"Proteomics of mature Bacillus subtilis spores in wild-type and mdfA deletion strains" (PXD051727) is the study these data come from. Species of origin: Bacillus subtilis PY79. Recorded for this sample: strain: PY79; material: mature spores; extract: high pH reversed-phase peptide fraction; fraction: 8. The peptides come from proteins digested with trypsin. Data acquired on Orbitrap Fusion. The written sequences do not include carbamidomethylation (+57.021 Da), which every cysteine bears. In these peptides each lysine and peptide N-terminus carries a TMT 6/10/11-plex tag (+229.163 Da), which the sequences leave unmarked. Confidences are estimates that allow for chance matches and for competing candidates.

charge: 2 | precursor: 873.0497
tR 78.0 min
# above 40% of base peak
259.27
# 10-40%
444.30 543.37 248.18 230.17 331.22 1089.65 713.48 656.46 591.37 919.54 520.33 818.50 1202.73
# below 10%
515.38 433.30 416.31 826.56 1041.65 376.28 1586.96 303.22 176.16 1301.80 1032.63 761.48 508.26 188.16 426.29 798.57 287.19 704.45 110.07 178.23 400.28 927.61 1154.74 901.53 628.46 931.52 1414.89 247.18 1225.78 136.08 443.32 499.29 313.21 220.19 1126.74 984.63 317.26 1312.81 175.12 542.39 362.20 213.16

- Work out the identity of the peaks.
  y1 +K at 376.28 | y2 +G at 433.30 | y3 +S at 520.33 | y4 +A at 591.37 | y5 +I at 704.45 | y6 +G at 761.48 | y7 +G at 818.50 | y8 +T at 919.54 | y9 +L at 1032.63 | y10 +G at 1089.65 | y11 +I at 1202.73 | y12 +V at 1301.80 | y13 +L at 1414.89 | b1 +T at 331.22 | b2 +L at 444.30 | b3 +V at 543.37 | b4 +I at 656.46 | b5 +G at 713.48 | b6 +L at 826.56 | b7 +T at 927.61 | b8 +G at 984.63 | b9 +G at 1041.65 | b10 +I at 1154.74 | b11 +A at 1225.78 | b12 +S at 1312.81 | y8-H2O at 901.53 | b2-H2O at 426.29 | a1 at 303.22 | a2 at 416.31 | a3 at 515.38 | a4 at 628.46 | a6 at 798.57 | a10 at 1126.74 | int. LV at 213.16 | whole tag at 230.17

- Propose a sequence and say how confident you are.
  TLVIGLTGGIASGK
Estimated confidence: 99%

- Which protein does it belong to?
  Dephospho-CoA kinase (coaE, O34932), residues 2 to 15.